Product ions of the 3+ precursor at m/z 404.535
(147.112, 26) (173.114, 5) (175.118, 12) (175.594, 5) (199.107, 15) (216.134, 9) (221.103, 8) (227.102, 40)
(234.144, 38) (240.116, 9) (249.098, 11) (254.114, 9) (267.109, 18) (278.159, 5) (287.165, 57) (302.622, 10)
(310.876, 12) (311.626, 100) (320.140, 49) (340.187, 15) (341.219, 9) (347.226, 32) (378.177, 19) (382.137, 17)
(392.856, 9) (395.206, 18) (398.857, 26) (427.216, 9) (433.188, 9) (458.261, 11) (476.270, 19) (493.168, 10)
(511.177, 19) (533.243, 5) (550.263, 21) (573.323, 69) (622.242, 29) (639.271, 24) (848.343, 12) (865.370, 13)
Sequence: KEHEDPEISK, confident
Formula: C51H82N14O20; Calculated mass: 1210.5830 Da; Precursor neutral mass: 1210.583 Da; Stretches of unproven order: K1-H3, E4-D5
Labelled peaks: 147.112 = y1 +K, 234.144 = y2 +S, 347.226 = y3 +I, 476.270 = y4 +E, 573.323 = y5 +P, 287.165 = y5 2+, 395.206 = b3 +KEH, 639.271 = b5 +ED, 320.140 = b5 2+, 865.370 = b7 +PE, 433.188 = b7 2+, 533.243 = b9 2+ +IS, 216.134 = y2-H2O, 458.261 = y4-H2O, 278.159 = y5-H2O 2+, 378.177 = b3-NH3, 254.114 = b4-NH3 2+, 622.242 = b5-NH3, 311.626 = b5-NH3 2+, 848.343 = b7-NH3, 398.857 = precursor-NH3 3+, 199.107 = int. PE-CO, 227.102 = int. PE, 249.098 = int. EH-H2O, 267.109 = int. EH, 340.187 = int. PEI, 382.137 = int. HED, 427.216 = int. PEIS, 511.177 = int. EHED

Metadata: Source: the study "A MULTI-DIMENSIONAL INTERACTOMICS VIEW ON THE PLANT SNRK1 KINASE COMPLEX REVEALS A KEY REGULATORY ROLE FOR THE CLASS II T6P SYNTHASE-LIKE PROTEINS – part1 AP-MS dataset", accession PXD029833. Species: Arabidopsis thaliana. Protease used: trypsin.